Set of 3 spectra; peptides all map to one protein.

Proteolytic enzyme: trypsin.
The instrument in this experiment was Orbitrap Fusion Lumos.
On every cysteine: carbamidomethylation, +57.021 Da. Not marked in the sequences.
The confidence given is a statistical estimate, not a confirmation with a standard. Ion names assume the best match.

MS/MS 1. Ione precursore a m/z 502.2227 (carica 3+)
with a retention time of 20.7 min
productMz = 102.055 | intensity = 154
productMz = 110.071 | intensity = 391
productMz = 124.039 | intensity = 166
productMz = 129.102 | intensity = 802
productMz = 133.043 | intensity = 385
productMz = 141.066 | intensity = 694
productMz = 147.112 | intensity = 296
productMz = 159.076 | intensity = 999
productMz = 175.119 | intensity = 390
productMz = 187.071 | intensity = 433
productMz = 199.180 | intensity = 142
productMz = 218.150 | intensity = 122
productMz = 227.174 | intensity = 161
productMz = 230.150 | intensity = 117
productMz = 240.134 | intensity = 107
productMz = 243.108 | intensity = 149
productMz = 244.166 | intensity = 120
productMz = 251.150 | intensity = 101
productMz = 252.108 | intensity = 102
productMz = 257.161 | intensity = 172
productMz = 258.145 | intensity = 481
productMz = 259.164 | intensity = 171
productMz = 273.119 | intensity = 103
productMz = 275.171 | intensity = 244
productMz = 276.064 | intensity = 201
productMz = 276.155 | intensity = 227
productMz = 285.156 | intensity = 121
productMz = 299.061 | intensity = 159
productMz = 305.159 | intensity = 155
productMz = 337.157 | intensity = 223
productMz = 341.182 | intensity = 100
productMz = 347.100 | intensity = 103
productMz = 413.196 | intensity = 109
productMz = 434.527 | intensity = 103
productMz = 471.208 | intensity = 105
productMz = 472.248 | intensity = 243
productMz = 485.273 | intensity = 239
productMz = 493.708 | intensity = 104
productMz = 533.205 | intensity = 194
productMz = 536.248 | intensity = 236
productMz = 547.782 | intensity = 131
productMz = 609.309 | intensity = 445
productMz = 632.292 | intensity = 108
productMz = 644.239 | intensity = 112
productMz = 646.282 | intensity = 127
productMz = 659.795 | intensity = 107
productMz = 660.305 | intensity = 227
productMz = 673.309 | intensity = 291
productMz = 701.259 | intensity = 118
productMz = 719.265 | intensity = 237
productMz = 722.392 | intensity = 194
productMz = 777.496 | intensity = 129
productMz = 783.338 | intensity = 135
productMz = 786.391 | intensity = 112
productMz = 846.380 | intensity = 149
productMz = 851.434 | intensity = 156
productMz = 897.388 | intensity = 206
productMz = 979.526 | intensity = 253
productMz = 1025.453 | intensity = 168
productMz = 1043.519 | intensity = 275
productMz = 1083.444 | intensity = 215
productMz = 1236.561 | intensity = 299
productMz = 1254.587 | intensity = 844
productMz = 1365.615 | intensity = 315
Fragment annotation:
| m/z | ion |
|---|---|
| 147.112 | y1 |
| 536.248 | y4 |
| 673.309 | y5 |
| 337.157 | y5²⁺ |
| 786.391 | y6 |
| 1043.519 | y8 |
| 659.795 | y10²⁺ |
| 187.071 | b2 |
| 347.100 | b3 |
| 719.265 | b6 |
| 1083.444 | b9 |
| 129.102 | y1-H2O |
| 230.150 | y2-CH4SO |
| 472.248 | y4-CH4SO |
| 609.309 | y5-CH4SO |
| 305.159 | y5-CH4SO²⁺ |
| 722.392 | y6-CH4SO |
| 851.434 | y7-CH4SO |
| 979.526 | y8-CH4SO |
| 1254.587 | y10-CH4SO |
| 701.259 | b6-H2O |
| 159.076 | a2 |
| 533.205 | int(ECDK) |
| 102.055 | immonium E |
| 110.071 | immonium H |
| 133.043 | immonium C(cam) |
Candidate sequences:
#1 GECDKEIHNQM(+15.99)K (confidence 0.85)
#2 GECDKEIHNM(+15.99)QK (confidence 0.15)

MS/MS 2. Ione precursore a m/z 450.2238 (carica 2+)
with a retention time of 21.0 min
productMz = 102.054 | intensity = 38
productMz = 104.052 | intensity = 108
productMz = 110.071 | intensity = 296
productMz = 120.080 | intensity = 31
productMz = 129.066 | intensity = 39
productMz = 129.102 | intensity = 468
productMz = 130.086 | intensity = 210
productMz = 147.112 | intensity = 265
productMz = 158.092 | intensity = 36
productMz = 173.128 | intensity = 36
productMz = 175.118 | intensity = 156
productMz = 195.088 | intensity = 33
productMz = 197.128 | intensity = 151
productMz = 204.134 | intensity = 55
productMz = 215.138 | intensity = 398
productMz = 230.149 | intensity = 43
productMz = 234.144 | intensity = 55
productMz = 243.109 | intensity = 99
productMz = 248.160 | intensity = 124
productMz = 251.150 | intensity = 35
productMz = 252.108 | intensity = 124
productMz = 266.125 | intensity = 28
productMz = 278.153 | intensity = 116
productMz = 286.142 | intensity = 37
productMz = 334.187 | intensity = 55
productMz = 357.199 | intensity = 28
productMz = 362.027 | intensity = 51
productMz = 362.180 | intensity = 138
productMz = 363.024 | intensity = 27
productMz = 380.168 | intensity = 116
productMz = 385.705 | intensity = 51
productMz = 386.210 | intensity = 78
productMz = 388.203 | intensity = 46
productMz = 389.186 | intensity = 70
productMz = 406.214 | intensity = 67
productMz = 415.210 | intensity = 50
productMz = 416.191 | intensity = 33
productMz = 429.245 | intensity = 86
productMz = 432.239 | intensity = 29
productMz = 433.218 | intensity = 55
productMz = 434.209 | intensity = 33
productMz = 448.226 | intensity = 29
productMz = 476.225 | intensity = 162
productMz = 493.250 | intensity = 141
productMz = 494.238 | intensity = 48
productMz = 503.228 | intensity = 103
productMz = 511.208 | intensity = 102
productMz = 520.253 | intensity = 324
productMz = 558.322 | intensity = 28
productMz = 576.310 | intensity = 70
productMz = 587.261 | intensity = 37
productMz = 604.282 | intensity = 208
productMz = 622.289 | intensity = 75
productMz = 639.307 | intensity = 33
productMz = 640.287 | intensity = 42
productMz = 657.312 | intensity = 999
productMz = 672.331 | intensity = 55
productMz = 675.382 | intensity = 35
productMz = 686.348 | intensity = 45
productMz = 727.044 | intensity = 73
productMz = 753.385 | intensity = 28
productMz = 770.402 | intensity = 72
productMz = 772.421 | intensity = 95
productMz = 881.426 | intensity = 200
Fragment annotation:
| m/z | ion |
|---|---|
| 147.112 | y1 |
| 278.153 | y2 |
| 406.214 | y3 |
| 520.253 | y4 |
| 657.312 | y5 |
| 770.402 | y6 |
| 385.705 | y6²⁺ |
| 494.238 | b4 |
| 622.289 | b5 |
| 129.102 | y1-H2O |
| 130.086 | y1-NH3 |
| 388.203 | y3-H2O |
| 389.186 | y3-NH3 |
| 503.228 | y4-NH3 |
| 640.287 | y5-NH3 |
| 753.385 | y6-NH3 |
| 362.180 | b3-H2O |
| 476.225 | b4-H2O |
| 604.282 | b5-H2O |
| 102.054 | a1 |
| 215.138 | a2 |
| 243.109 | int(NQ) |
| 251.150 | int(IH) |
| 252.108 | int(HN) |
| 380.168 | int(HNQ) |
| 493.250 | int(IHNQ) |
| 511.208 | int(HNQM) |
| 104.052 | immonium M |
| 110.071 | immonium H |
Candidate sequences:
#1 EIHNQMK (confidence 0.99)

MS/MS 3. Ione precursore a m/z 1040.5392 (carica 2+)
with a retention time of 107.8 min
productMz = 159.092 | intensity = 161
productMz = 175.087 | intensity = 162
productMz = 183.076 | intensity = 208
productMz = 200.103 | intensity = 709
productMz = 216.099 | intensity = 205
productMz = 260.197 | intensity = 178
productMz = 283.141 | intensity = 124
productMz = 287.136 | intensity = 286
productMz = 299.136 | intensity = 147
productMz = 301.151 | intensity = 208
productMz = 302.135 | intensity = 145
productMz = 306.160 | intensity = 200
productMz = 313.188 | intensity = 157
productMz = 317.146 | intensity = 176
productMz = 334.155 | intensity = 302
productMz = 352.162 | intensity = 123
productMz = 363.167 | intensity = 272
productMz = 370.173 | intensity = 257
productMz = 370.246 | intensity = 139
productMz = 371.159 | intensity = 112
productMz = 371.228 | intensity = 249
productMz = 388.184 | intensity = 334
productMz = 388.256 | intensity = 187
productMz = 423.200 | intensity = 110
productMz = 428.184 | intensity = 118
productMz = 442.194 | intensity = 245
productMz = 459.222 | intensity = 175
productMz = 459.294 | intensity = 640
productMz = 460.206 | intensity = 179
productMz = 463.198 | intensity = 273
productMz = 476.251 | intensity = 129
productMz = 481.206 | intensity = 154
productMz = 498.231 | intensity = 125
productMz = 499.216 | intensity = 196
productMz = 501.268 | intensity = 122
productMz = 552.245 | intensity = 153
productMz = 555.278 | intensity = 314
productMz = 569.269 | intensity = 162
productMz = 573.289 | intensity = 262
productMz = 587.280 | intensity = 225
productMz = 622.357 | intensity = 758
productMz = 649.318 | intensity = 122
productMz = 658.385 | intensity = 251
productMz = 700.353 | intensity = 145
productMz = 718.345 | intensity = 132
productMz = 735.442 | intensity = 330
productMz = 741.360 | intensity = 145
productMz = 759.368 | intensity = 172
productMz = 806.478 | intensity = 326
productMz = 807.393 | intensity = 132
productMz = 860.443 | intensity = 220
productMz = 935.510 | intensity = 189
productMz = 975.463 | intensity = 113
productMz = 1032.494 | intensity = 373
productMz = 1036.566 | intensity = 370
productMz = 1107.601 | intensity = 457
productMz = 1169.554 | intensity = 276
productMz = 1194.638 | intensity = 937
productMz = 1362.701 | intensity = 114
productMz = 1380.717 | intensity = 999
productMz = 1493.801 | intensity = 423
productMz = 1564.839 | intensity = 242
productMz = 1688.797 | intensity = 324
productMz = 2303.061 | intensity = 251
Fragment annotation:
| m/z | ion |
|---|---|
| 260.197 | y2 |
| 388.256 | y3 |
| 459.294 | y4 |
| 622.357 | y5 |
| 735.442 | y6 |
| 806.478 | y7 |
| 1036.566 | y9 |
| 1107.601 | y10 |
| 1194.638 | y11 |
| 1380.717 | y12 |
| 1493.801 | y13 |
| 1564.839 | y14 |
| 200.103 | b2 |
| 301.151 | b3 |
| 388.184 | b4 |
| 587.280 | b6 |
| 370.246 | y3-H2O |
| 371.228 | y3-NH3 |
| 1362.701 | y12-H2O |
| 183.076 | b2-NH3 |
| 283.141 | b3-H2O |
| 370.173 | b4-H2O |
| 371.159 | b4-NH3 |
| 498.231 | b5-H2O |
| 499.216 | b5-NH3 |
| 569.269 | b6-H2O |
| 216.099 | int(SQ) |
| 287.136 | int(SQA) |
| 299.136 | int(QTS-H2O) |
| 302.135 | int(ATE) |
| 313.188 | int(QAL) |
| 317.146 | int(QTS) |
| 363.167 | int(YAQ) |
| 476.251 | int(LYAQ) |
| 159.092 | immonium W |
Candidate sequences:
#1 AQTSQALWSATEALYAQLK (confidence 0.99)
Likely interfering peptide: FWEVISDEHGIDPTGTYHGDSDLQLER (3+), giving b2 334.155, b3 463.198, y5 658.385, y7 860.443, y9 1032.494, y10 1169.554, y15 1688.797

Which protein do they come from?
MICOS complex subunit MIC60 (g.36587, A0A1B6FPY3, Cuerna arida).

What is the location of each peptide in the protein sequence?
GECDKEIHNQMK (24-35), EIHNQMK (29-35), AQTSQALWSATEALYAQLK (103-121).

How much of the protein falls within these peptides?
covered=31; length=249 residues; coverage=12%